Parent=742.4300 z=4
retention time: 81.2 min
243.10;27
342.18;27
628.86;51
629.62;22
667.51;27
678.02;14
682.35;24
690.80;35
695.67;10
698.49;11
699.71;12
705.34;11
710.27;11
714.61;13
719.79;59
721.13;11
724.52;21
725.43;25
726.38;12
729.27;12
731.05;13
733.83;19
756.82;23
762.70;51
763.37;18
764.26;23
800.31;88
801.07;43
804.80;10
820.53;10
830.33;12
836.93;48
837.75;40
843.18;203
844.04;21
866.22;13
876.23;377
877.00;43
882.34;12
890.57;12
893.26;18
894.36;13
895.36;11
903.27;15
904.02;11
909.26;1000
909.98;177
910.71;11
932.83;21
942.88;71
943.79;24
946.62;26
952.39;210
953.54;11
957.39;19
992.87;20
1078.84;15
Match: IEVVQIESGKPFIFTAEVALKPPVGLGK, probability 90%
Modifications: none; Molecular formula: C140H228N32O38; Error: +0.6 ppm; Matched intensity: 62%; Bond coverage: 8 of 27; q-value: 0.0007; Source protein: Trigger factor (tig, A0A1M6FL79); Species: Butyrivibrio fibrisolvens
Assignments: 243.10 b2, 342.18 b3, 628.86 y18 3+, 667.51 y7, 682.35 b6, 762.70 y22 3+, 764.26 y15 2+, 800.31 y23 3+, 843.18 y24 3+, 876.23 y25 3+, 909.26 y26 3+, 942.88 y18 2+

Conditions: Conditions of this sample: medium: YCFA medium. Cleavage enzyme: trypsin. Ion dissociation was performed by CID. Expect fragment mass errors of up to 0.5 m/z.